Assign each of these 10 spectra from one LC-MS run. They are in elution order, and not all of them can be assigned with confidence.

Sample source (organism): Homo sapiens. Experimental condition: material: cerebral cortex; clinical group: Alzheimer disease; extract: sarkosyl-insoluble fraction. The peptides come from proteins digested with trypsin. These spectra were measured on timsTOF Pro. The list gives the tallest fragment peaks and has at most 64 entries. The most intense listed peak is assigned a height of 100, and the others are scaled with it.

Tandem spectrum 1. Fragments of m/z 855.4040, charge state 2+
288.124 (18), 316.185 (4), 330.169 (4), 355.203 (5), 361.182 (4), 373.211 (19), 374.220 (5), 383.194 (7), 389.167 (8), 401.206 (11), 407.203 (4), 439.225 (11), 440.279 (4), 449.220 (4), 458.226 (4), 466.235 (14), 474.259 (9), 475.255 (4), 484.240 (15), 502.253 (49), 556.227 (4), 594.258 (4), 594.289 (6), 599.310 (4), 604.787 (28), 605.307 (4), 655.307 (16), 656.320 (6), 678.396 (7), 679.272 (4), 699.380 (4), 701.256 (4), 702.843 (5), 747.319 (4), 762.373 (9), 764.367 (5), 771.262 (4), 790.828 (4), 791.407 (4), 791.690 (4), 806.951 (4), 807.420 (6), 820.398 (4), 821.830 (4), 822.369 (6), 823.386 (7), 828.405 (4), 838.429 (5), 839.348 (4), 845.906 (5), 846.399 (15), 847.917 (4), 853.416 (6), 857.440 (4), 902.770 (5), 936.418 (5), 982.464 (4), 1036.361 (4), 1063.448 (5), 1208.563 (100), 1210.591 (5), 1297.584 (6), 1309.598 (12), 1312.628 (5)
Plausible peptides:
#1 ADTLTPEEC[Propionamide]Q[Deamidated]QFKK, possible, 50%
#2 ADTLTPEEC[Propionamide]QQ[Deamidated]FKK, possible, 40%
The doubt is over which residue is modified.
Peak labels, taking the likeliest candidate: 288.124 is b3, 316.185 is internal-TLT, 330.169 is internal-DTL, 373.211 is a4, 383.194 is b4-H2O, 401.206 is b4, 474.259 is a5, 484.240 is b5-H2O, 502.253 is b5, 599.310 is b6, 604.787 is y9^2+, 655.307 is y10^2+, 702.843 is y11-H2O^2+, 762.373 is y12^2+, 846.399 is precursor-H2O^2+, 853.416 is y6, 982.464 is y7, 1208.563 is y9, 1309.598 is y10

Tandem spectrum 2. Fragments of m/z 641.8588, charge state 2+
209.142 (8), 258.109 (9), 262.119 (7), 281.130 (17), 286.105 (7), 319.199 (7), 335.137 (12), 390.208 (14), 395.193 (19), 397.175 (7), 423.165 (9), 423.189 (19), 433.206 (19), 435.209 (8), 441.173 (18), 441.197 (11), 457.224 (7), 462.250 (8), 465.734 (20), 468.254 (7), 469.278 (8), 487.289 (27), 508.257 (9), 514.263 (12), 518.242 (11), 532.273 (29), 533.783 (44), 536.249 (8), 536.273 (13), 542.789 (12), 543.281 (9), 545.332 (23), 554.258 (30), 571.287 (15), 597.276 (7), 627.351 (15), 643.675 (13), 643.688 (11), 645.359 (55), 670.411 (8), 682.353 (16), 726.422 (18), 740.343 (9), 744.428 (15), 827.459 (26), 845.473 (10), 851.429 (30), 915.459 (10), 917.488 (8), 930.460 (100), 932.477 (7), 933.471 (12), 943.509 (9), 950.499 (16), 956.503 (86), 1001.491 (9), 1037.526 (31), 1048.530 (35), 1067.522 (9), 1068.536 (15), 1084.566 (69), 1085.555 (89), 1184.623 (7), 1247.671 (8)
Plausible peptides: no confident match

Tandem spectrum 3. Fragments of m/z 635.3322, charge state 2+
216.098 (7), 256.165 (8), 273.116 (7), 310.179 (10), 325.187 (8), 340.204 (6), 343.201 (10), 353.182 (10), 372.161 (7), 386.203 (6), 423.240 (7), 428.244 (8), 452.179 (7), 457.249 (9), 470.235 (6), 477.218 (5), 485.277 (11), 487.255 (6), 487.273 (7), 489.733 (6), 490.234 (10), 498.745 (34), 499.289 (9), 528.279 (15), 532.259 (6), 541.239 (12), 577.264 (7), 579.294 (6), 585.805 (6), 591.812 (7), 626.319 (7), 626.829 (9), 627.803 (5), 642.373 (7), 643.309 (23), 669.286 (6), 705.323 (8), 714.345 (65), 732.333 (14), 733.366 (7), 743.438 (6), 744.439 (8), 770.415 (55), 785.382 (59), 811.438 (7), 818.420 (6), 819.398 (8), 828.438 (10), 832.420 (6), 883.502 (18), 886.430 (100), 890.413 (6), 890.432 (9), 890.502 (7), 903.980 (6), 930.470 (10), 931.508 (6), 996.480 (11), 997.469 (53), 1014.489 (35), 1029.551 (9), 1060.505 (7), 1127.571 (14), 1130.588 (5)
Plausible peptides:
#1 AALQTAADAFYK, confident, 99%
Peak labels: 256.165 is b3, 310.179 is y2, 457.249 is y3, 485.277 is b5, 498.745 is y9-H2O^2+, 528.279 is y4, 626.319 is precursor-H2O^2+, 643.309 is y5, 714.345 is y6, 785.382 is y7, 886.430 is y8, 996.480 is y9-H2O, 997.469 is y9-NH3, 1014.489 is y9, 1127.571 is y10

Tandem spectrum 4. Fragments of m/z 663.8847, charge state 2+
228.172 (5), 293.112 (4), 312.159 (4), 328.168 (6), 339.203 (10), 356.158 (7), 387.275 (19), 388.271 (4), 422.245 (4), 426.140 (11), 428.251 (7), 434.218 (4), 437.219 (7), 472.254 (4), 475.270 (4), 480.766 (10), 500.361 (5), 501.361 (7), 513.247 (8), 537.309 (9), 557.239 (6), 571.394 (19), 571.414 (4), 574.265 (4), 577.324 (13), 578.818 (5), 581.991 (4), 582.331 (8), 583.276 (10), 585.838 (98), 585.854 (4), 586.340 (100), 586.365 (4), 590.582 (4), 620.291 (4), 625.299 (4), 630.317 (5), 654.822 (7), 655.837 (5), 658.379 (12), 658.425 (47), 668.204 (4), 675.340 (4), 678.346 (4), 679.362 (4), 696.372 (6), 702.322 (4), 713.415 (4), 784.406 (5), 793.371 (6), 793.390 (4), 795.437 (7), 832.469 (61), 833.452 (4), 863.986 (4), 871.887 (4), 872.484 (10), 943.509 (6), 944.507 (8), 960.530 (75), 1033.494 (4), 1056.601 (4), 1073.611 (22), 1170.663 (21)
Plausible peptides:
#1 GVPLQC[Propionamide]SALLVR, confident, 99%
Peak labels: 339.203 is internal-PLQ, 387.275 is y3, 472.254 is y8-NH3^2+, 480.766 is y8^2+, 500.361 is y4, 513.247 is internal-PLQC[Propionamide], 537.309 is y9^2+, 571.394 is y5, 577.324 is y10-NH3^2+, 585.838 is y10^2+, 586.340 is y10^2+ iso1, 658.425 is y6, 832.469 is y7, 943.509 is y8-NH3, 960.530 is y8, 1056.601 is y9-NH3, 1073.611 is y9, 1170.663 is y10

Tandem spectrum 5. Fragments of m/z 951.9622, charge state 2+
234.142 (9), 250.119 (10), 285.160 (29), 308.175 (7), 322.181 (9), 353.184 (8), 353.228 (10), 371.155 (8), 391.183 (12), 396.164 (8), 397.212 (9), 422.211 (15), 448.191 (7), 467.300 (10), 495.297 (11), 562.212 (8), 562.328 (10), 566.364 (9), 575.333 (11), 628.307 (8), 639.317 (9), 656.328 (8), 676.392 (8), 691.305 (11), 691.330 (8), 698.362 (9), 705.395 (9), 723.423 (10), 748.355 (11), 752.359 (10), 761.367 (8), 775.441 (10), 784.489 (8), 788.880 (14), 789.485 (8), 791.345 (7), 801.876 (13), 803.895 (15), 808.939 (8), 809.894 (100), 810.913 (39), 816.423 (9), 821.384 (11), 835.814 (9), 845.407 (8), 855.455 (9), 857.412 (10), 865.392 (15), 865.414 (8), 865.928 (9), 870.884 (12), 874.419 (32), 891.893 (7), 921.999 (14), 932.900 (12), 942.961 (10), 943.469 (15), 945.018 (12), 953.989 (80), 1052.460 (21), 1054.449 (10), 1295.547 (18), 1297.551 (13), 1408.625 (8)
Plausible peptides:
#1 GVQPILNEHTFC[Propionamide]AGMSK, probable, 85%
#2 something else, unlikely, 15%
Peak labels: 234.142 is y2, 285.160 is b3, 422.211 is y4, 467.300 is a5, 495.297 is b5, 705.395 is b7-NH3, 752.359 is y13-H2O^2+, 761.367 is y13^2+, 809.894 is y14^2+, 865.414 is y15-NH3^2+, 942.961 is precursor-H2O^2+, 943.469 is precursor-NH3^2+, 1052.460 is y9, 1295.547 is y11, 1408.625 is y12

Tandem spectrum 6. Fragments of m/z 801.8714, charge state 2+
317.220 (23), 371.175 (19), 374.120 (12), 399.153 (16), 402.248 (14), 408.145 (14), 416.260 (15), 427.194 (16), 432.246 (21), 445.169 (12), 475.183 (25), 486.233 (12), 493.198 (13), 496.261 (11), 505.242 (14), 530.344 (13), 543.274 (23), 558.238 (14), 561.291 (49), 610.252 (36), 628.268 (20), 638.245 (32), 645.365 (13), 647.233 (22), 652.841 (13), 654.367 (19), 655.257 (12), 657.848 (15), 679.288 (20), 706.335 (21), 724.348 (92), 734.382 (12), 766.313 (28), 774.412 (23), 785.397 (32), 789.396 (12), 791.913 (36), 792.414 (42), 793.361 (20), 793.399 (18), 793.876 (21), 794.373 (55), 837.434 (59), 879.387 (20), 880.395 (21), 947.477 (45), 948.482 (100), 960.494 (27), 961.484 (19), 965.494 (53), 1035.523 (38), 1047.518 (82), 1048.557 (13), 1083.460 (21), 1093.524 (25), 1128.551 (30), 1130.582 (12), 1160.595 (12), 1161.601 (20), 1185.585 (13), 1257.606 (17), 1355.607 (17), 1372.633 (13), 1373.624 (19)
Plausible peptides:
#1 FT[Dehydrated]DEYQLYEDIGK, probable, 85%
#2 something else, unlikely, 15%
Peak labels: 317.220 is y3, 432.246 is y4, 475.183 is b4, 543.274 is y5-H2O, 561.291 is y5, 610.252 is a5, 638.245 is b5, 706.335 is y6-H2O, 724.348 is y6, 766.313 is b6, 793.361 is precursor-NH3^2+, 837.434 is y7, 879.387 is b7, 880.395 is b7 iso1, 947.477 is y8-H2O, 948.482 is y8-NH3, 965.494 is y8, 1128.551 is y9, 1257.606 is y10, 1355.607 is y11-NH3, 1372.633 is y11

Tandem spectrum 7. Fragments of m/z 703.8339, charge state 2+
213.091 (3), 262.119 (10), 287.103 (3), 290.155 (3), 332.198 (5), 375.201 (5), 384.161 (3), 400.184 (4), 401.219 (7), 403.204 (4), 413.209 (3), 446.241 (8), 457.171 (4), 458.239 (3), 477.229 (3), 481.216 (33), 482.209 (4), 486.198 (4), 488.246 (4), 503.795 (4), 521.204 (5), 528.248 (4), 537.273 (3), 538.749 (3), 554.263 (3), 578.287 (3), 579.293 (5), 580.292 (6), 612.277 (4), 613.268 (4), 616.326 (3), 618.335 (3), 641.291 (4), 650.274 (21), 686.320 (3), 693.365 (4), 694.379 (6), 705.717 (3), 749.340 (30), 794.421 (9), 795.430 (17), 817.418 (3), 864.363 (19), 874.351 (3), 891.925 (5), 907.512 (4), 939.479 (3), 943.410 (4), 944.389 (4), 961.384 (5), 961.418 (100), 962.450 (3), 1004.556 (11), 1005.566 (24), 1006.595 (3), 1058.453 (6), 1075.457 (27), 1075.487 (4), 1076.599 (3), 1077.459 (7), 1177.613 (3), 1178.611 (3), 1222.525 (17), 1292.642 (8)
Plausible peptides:
#1 ALFNPDVC[Propionamide]WDR, confident, 99%
Peak labels: 262.119 is internal-FN, 332.198 is b3, 375.201 is internal-LFN, 446.241 is b4, 481.216 is y7^2+, 486.198 is internal-PDVC[Propionamide], 641.291 is b6-NH3, 650.274 is y4, 749.340 is y5, 864.363 is y6, 943.410 is y7-H2O, 944.389 is y7-NH3, 961.418 is y7, 1058.453 is y8-NH3, 1075.457 is y8, 1222.525 is y9

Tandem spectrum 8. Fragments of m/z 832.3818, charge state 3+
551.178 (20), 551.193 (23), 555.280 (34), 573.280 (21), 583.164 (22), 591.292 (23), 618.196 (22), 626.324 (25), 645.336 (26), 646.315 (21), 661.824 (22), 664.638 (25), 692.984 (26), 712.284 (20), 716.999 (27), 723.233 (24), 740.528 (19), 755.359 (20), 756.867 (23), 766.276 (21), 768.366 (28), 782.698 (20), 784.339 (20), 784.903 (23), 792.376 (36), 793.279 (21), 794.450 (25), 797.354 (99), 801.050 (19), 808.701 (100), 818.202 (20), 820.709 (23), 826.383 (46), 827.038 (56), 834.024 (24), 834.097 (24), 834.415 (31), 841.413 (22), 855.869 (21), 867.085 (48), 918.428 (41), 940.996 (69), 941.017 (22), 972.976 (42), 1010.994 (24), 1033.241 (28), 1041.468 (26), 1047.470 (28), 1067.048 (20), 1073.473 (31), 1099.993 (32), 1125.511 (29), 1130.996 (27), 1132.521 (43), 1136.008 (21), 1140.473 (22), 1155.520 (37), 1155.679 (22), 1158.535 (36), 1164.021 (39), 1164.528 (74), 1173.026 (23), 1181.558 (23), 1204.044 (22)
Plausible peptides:
#1 APESGLAEYLFDKHTLGDSDNES, likely, 75%
#2 something else, unlikely, 25%
Peak labels: 551.193 is y5, 555.280 is b6, 626.324 is b7, 723.233 is y7, 755.359 is b8, 808.701 is y22^3+, 826.383 is precursor-H2O^3+, 918.428 is b9, 972.976 is b18^2+, 1047.470 is y19-NH3^2+, 1155.520 is y21-NH3^2+, 1164.021 is y21^2+, 1164.528 is y21^2+ iso1, 1204.044 is y22-NH3^2+

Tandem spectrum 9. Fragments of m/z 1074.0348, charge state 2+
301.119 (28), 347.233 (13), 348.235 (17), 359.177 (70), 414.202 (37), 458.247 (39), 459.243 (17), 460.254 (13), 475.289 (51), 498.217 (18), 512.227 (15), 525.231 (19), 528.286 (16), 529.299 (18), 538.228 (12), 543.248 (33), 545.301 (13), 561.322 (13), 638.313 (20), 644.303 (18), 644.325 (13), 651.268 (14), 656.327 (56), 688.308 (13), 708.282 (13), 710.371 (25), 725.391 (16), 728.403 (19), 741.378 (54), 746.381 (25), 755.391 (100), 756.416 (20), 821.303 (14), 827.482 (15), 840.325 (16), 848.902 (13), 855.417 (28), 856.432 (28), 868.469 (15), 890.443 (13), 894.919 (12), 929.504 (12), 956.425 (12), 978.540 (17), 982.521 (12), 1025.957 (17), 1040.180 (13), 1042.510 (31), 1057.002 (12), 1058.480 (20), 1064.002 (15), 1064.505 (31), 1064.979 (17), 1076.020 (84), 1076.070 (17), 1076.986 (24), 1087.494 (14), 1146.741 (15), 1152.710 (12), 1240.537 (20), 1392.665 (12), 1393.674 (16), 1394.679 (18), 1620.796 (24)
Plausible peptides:
#1 GDQILEVN[Deamidated]GQNFENIQLSK, possible, 50%
#2 GDQILEVNGQN[Deamidated]FENIQLSK, unlikely, 15%
#3 something else, unlikely, 35%
The doubt is over which residue is modified.
Peak labels, taking the likeliest candidate: 301.119 is b3, 347.233 is y3, 414.202 is b4, 475.289 is y4, 638.313 is b6-H2O, 656.327 is b6, 746.381 is y13^2+, 755.391 is b7, 978.540 is y8, 1392.665 is y12, 1393.674 is y12 iso1, 1394.679 is y12 iso2, 1620.796 is y14

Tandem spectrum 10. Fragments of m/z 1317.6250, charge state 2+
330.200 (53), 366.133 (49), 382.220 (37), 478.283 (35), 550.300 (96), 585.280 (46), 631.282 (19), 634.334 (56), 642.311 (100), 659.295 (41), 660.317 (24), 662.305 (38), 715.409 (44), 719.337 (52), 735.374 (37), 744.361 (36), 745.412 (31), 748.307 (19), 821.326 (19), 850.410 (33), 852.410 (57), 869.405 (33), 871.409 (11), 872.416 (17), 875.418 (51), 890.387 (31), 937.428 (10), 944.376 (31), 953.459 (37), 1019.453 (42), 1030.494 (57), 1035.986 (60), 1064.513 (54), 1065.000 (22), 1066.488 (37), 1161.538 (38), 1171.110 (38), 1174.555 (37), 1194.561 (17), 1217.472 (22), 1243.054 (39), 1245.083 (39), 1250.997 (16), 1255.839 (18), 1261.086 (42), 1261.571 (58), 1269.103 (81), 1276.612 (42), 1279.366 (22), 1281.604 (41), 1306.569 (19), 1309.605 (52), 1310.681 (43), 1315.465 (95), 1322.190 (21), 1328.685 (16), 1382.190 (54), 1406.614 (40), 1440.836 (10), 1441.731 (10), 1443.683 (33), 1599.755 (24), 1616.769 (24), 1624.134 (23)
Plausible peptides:
#1 LPSTGEGTQFYLFEN[Deamidated]VDNAQQFK, probable, 85%
#2 something else, unlikely, 15%
Peak labels: 550.300 is y4, 642.311 is b7, 662.305 is y11-NH3^2+, 735.374 is y6, 850.410 is y7, 871.409 is b9, 1064.513 is y9, 1261.086 is y22^2+, 1276.612 is b12-H2O, 1599.755 is y13-NH3, 1616.769 is y13